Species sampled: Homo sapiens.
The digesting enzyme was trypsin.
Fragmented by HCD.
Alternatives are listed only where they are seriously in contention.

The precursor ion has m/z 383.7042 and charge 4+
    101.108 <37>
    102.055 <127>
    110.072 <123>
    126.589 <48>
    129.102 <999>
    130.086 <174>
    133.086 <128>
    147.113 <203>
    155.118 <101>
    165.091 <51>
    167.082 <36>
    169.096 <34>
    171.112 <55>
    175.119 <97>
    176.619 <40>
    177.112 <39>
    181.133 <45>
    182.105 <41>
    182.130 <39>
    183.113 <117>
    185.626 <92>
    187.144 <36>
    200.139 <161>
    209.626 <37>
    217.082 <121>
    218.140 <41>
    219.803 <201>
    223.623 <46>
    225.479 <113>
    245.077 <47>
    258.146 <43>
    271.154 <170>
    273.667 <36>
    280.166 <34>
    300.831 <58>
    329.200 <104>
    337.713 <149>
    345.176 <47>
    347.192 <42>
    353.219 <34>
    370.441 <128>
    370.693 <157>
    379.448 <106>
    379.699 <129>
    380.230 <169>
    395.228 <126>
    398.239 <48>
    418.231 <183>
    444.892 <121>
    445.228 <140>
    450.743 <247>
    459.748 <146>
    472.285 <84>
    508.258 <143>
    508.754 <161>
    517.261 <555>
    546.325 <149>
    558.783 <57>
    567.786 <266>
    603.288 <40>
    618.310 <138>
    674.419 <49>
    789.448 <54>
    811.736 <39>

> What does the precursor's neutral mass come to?
1530.788 Da, found by subtracting 1.00728 from the m/z and multiplying the difference by 4.

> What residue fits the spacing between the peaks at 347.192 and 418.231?
Observed 71.039, residue mass 71.037, matched to alanine (A).

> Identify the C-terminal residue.
Lysine, i.e. K.

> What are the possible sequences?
{"KAPTTDEDKKAAEK": 0.99}

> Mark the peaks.
101.108 a1
102.055 E immonium
129.102 y1-18
130.086 y1-17
147.113 y1
169.096 internal AP
182.130 b2-18
183.113 b2-17
200.139 b2
217.082 internal TD
225.479 y6^3+
245.077 internal DE
258.146 y2-18
273.667 y5^2+
280.166 b3-17
329.200 y6-17^2+
337.713 y6^2+
345.176 y9^3+
347.192 y3
379.448 precursor-17^4+
379.699 precursor-17^4+ isotope
380.230 b4-18
395.228 y7^2+
398.239 b4
418.231 y4
444.892 y12^3+
445.228 y12^3+ isotope
450.743 y8-18^2+
459.748 y8^2+
508.258 y9-18^2+
508.754 y9-17^2+
517.261 y9^2+
546.325 y5
558.783 y10-18^2+
567.786 y10^2+
618.310 y11^2+
674.419 y6
789.448 y7

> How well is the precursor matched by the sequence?
Theoretical m/z 383.7045; mass error -0.8 ppm.

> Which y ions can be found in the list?
y1, y3, y4, y5, y6, y7, y8, y9, y10, y11 and y12.